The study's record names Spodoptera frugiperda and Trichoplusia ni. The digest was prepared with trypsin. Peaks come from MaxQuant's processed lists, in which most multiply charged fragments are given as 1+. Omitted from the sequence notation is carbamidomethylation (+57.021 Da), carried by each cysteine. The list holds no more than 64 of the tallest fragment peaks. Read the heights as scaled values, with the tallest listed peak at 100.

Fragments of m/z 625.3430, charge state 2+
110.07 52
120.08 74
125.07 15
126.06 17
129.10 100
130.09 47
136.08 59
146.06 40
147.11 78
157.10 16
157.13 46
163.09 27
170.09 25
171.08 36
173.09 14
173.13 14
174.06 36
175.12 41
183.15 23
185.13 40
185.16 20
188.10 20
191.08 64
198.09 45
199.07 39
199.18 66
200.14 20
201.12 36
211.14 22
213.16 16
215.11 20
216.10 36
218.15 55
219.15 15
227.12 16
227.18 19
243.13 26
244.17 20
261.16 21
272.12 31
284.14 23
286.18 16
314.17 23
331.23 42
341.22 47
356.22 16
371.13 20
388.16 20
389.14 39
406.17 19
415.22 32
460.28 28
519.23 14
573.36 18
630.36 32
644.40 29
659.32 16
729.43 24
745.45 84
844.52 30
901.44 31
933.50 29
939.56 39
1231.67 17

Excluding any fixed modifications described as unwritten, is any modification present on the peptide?
Yes. Modification entry: oxidation to kynurenine on W3.

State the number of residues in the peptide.
Residue count: 11.

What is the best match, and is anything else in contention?
QSW(kyn)VTALELAK, probable, 90%

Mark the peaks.
y(1)-H2O = 129.10 | y(7) = 745.45 | y(1) = 147.11 | y(2) = 218.15 | y(1)-NH3 = 130.09 | b(2)-H2O = 198.09 | y(3) = 331.23 | b(3)-NH3 = 389.14 | b(2)-NH3 = 199.07 | y(2)-NH3 = 201.12 | b(2) = 216.10 | int. TALE = 415.22 | b(8)-H2O = 901.44 | y(8) = 844.52 | y(6) = 644.40 | y(4) = 460.28 | int. ALE = 314.17 | a(2) = 188.10 | y(2)-H2O = 200.14 | b(3)-H2O = 388.16 | b(3) = 406.17 | y(5) = 573.36 | int. LEL = 356.22 | int. TAL = 286.18 | b(6)-H2O = 659.32

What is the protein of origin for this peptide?
SFRICE_000616 (SFRICE_000616, A0A2H1V134, Spodoptera frugiperda), residues 97 to 107 (other genes whose proteins hold it: 2).